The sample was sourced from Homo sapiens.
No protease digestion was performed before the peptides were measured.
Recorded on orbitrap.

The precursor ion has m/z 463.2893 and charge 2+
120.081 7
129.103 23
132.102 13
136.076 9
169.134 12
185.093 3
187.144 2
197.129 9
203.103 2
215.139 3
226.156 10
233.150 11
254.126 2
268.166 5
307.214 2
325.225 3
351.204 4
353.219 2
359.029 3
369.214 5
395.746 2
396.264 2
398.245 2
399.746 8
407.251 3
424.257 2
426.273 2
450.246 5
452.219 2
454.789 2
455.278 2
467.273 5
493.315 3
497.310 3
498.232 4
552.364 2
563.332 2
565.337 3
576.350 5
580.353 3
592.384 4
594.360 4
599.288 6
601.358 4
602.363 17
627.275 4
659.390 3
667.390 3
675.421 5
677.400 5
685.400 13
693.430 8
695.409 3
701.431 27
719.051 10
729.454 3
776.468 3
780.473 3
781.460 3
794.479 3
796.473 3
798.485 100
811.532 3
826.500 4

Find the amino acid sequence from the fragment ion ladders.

The precursor sits at m/z 463.2893 with charge 2+, so the neutral mass is 924.564 Da.

y series, read from the C-terminus, starting from water plus a proton (19.018):
y1 132.102: +113.084 = L/I
y2 233.150: +101.048 = T
y? 601.358: +368.208 = a gap of unknown composition
y? 729.454: +128.096 = K
y? 826.500: +97.046 = P
Step from the final y ion to the whole peptide (MH+): 99.07 = V

The b series goes from the N-terminus, and its starting value is a proton (1.007):
b2 197.129: +196.122 = tentatively P + V, order unknown
b3 325.225: +128.096 = K
b? 592.384: +267.159 = a gap of unknown composition
b? 693.430: +101.046 = T
b? 794.479: +101.049 = T
Spacing between the final b ion and MH+ minus water: 113.08 = L/I

Sequence with mass gaps: VPK<gap 267.159>TTL. Each L may be isoleucine.

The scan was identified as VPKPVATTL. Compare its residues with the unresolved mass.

Gap 267.159 -> PVA (267.158)
The whole peptide comes to 924.564 Da, against 924.564 measured.

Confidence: 0.99
Fragment annotation: 132.102 y1+, 169.134 a2+, 197.129 b2+, 215.139 y2-H2O+, 233.150 y2+, 268.166 internal-PVA, 307.214 b3-H2O+, 325.225 b3+, 369.214 internal-PVAT, 396.264 internal-KPVA, 493.315 internal-PKPVA, 592.384 b6+, 594.360 internal-PKPVAT, 601.358 y6+, 675.421 b7-H2O+, 693.430 b7+, 729.454 y7+, 776.468 b8-H2O+, 794.479 b8+, 826.500 y8+